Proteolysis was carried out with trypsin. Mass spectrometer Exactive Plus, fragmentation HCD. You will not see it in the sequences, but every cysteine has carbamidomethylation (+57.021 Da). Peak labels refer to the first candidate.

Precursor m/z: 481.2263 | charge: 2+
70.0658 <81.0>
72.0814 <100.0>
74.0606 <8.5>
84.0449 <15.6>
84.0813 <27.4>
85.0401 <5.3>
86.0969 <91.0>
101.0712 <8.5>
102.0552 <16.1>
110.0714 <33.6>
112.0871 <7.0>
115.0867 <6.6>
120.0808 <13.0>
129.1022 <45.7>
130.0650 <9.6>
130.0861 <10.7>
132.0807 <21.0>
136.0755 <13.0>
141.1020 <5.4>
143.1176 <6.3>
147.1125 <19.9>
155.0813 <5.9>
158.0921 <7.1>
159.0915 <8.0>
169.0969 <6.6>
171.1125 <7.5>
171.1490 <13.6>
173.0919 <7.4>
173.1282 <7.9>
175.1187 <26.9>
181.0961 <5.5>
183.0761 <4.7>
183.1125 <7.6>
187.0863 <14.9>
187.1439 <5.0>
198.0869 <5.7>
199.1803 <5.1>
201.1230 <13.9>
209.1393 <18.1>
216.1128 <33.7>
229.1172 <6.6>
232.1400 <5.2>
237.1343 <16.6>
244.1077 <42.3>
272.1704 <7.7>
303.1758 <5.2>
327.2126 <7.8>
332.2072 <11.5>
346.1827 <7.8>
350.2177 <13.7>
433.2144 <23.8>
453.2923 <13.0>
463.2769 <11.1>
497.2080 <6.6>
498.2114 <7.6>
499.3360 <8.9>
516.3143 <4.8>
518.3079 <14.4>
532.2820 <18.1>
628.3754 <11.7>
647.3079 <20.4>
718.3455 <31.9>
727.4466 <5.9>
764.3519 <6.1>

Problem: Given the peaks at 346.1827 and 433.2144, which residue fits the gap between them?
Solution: The spacing comes out at 87.0317. That corresponds to serine (S), residue mass 87.0320.

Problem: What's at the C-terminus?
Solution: It is arginine (R).

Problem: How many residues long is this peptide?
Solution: Length: 10 residues.

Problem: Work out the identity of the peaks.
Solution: 72.0814 V immonium, 244.1077 b2, 216.1128 a2, 718.3455 y8, 175.1187 y1, 433.2144 y5, 647.3079 y7, 532.2820 y6, 159.0915 W immonium, 346.1827 y4, 158.0921 y1-NH3, 112.0871 R-NH3 immonium, 232.1400 y2

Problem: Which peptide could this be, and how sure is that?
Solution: GWADVSGGGR 99%

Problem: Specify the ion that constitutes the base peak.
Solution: The ion V immonium gives the peak at m/z 72.0814; it corresponds to the immonium ion of valine.

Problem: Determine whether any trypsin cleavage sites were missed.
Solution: Count: 0.